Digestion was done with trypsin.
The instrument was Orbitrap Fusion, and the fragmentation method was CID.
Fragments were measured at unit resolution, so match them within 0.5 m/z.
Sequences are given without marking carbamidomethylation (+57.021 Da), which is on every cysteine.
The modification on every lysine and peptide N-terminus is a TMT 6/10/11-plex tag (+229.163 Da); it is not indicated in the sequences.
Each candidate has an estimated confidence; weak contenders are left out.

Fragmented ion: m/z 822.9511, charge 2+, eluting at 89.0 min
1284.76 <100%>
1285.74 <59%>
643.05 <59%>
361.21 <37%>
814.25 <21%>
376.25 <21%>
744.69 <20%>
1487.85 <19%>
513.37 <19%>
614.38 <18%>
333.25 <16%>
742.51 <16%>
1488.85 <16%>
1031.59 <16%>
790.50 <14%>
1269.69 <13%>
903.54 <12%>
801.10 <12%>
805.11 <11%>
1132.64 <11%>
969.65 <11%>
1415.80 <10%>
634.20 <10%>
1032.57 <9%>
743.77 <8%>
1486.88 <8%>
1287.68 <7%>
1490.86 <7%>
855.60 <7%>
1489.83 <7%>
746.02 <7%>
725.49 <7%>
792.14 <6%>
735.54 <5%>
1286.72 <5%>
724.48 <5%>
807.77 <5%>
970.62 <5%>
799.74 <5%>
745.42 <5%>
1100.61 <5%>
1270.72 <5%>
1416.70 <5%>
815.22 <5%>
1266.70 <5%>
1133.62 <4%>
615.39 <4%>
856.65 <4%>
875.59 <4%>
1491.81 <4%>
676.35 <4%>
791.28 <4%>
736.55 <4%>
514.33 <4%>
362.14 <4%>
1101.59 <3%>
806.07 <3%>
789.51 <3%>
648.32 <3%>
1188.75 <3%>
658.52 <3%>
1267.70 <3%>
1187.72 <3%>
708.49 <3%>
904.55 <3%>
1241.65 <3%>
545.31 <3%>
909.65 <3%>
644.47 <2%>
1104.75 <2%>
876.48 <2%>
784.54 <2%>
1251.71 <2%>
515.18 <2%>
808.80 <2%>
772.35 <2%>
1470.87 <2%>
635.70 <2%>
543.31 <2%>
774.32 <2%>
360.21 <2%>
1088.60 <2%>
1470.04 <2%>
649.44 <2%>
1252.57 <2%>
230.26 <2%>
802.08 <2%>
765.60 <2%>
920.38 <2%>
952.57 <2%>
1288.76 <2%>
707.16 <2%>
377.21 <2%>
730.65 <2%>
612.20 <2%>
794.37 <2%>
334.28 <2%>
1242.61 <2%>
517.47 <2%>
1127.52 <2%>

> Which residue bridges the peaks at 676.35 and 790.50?
The interval measures 114.15 and matches asparagine (N), residue mass 114.04.

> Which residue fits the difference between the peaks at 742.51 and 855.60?
They sit 113.09 apart, and that matches leucine or isoleucine (L/I) (residue mass 113.08).

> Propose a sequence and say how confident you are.
MPSMNIQTHK (confidence 0.99)

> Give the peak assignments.
1284.76  y9
1285.74  y9 13C
643.05  y9++
361.21  b1
814.25  prec-H2O++
376.25  y1
513.37  y2
614.38  y3
333.25  a1
742.51  y4
1031.59  b7
790.50  b5
1269.69  b9
903.54  b6
1132.64  b8
969.65  y6
1032.57  b7 13C
855.60  y5
725.49  y4-NH3
724.48  y4-H2O
970.62  y6 13C
1100.61  y7
1270.72  b9 13C
1266.70  y9-H2O
1133.62  b8 13C
615.39  y3 13C
856.65  y5 13C
676.35  b4
514.33  y2 13C
362.14  b1 13C
1101.59  y7 13C
648.32  a4
658.52  b4-H2O
1187.72  y8
904.55  b6 13C
1241.65  a9
545.31  b3
1251.71  b9-H2O
772.35  b5-H2O
377.21  y1 13C

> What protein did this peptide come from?
Neuroblast differentiation-associated protein AHNAK (AHNAK, Q09666), residues 1569 to 1578.